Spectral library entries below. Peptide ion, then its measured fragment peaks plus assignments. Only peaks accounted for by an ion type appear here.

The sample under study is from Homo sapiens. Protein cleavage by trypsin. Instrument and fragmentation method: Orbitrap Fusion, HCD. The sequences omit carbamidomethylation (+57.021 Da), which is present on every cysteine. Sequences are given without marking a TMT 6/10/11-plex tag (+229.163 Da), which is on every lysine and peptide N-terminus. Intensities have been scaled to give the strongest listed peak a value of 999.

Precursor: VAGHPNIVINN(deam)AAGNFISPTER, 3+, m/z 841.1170
	120.080 [20] = immonium F
	175.118 [142] = y1
	184.108 [59] = int. PN-CO
	212.102 [267] = int. PN
	230.075 [21] = int. NN(deam)
	230.169 [128] = tag ion
	297.681 [136] = b4++
	301.113 [30] = int. NN(deam)A
	301.243 [29] = a1
	325.186 [140] = int. PNI
	329.237 [55] = b1
	346.208 [31] = b5++
	400.274 [46] = b2
	403.228 [999] = b6++
	424.255 [35] = int. PNIV
	457.296 [178] = b3
	459.770 [412] = b7++
	485.234 [67] = y4-NH3
	502.261 [76] = y4
	509.305 [173] = b8++
	565.847 [19] = b9++
	566.360 [217] = a4
	572.270 [39] = y5-NH3
	589.293 [104] = y5
	594.354 [524] = b4
	680.382 [51] = b11++
	702.379 [65] = y6
	805.448 [41] = b6
	849.446 [52] = y7
	890.541 [27] = a7
	918.532 [31] = b7
	963.492 [29] = y8
	1017.609 [26] = b8
	1020.507 [122] = y9
	1091.546 [122] = y10
	1162.582 [156] = y11
	1277.604 [76] = y12
	1391.651 [148] = y13
	1487.716 [32] = y14-NH3
	1504.736 [131] = y14
	1603.810 [63] = y15
Conf.: 98%

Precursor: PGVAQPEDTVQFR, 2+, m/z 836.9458
	120.080 [46] = immonium F
	158.092 [131] = y1-NH3
	175.118 [238] = y1
	227.103 [57] = int. PE
	230.169 [999] = tag ion
	305.160 [78] = y2-NH3
	322.185 [65] = y2
	342.128 [115] = int. PED
	384.242 [273] = b2
	433.213 [50] = y3-NH3
	443.175 [59] = int. PEDT
	450.244 [50] = y3
	455.318 [269] = a3
	483.310 [368] = b3
	549.316 [61] = y4
	554.348 [278] = b4
	650.360 [630] = y5
	654.413 [96] = a5
	682.405 [515] = b5
	765.388 [118] = y6
	828.440 [70] = prec-NH3++
	991.486 [306] = y8
	1023.520 [201] = b8
	1102.526 [58] = y9-NH3
	1119.530 [39] = y9
	1124.578 [93] = b9
	1190.585 [209] = y10
	1223.627 [51] = b10
	1289.630 [62] = y11
	1346.663 [102] = y12
Conf.: 99%

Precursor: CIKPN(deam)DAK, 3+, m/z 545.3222
	230.169 [999] = tag ion
	362.205 [66] = a1
	376.274 [170] = y1
	390.200 [212] = b1
	430.774 [198] = b3++
	447.313 [398] = y2
	475.286 [65] = a2
	503.282 [87] = b2
	536.814 [478] = b5++
	562.338 [424] = y3
	594.325 [136] = b6++
	677.365 [126] = y4
	774.416 [371] = y5
Conf.: 99%